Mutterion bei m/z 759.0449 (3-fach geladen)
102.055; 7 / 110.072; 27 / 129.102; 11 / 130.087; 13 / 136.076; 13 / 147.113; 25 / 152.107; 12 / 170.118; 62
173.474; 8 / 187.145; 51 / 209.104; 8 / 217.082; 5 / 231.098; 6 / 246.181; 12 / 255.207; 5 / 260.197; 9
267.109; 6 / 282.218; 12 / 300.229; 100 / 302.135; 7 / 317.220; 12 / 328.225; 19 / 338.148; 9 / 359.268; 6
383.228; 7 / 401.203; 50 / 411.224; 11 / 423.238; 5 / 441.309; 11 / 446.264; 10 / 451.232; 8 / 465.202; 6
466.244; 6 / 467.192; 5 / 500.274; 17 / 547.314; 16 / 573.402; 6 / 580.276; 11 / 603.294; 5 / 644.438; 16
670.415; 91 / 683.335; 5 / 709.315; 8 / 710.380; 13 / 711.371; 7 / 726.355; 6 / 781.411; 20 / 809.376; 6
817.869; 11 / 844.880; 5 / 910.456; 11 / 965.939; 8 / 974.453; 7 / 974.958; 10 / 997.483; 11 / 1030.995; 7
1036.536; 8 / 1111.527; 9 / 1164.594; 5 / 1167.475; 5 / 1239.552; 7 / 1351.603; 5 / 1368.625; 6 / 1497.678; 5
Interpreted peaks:
m/z 147.113: y1
m/z 246.181: y2
m/z 317.220: y3
m/z 446.264: y4
m/z 547.314: y5
m/z 710.380: y6
m/z 781.411: y7
m/z 910.456: y8
m/z 997.483: y9
m/z 1111.527: y10
m/z 1368.625: y12
m/z 1497.678: y13
m/z 817.869: y14 2+
m/z 974.453: y17 2+
m/z 1030.995: y18 2+
m/z 328.225: b2
m/z 441.309: b3
m/z 1036.536: b8
m/z 1164.594: b9
m/z 683.335: b11 2+
m/z 129.102: y1-H2O
m/z 130.087: y1-NH3
m/z 1351.603: y12-NH3
m/z 844.880: y15-NH3 2+
m/z 965.939: y17-NH3 2+
m/z 187.145: a1
m/z 300.229: a2
m/z 209.104: int(AH)
m/z 217.082: int(SE)
m/z 231.098: int(TE)
m/z 267.109: int(HE)
m/z 302.135: int(TEA)
m/z 338.148: int(EAH)
m/z 401.203: int(TEAV)
m/z 451.232: int(LEAH)
m/z 465.202: int(EAYT)
m/z 467.192: int(EAHE)
m/z 102.055: E immonium
m/z 110.072: H immonium
m/z 136.076: Y immonium
m/z 974.958: y17 2+ isotope
Putative peptide: K[hydroxyisobutyryl]LLEAHEEQNSEAYTEAVK
Est. probability: 90%
Modifications: hydroxyisobutyrylation on K1
Chemical formula: C98H155N25O37
Calculated mass: 2274.1016 Da
Error: +5.0 ppm
Share of listed intensity explained: 64%
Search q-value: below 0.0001
Protein match: Beta-soluble NSF attachment protein (Napb, P28663)
Position in protein: 246-264
Protein's organism: Mus musculus
Neutral mass: 2274.113 Da

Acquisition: The sample was taken from Mus musculus. Cleavage enzyme: trypsin. Acquisition details: instrument Q Exactive Plus, fragmentation HCD.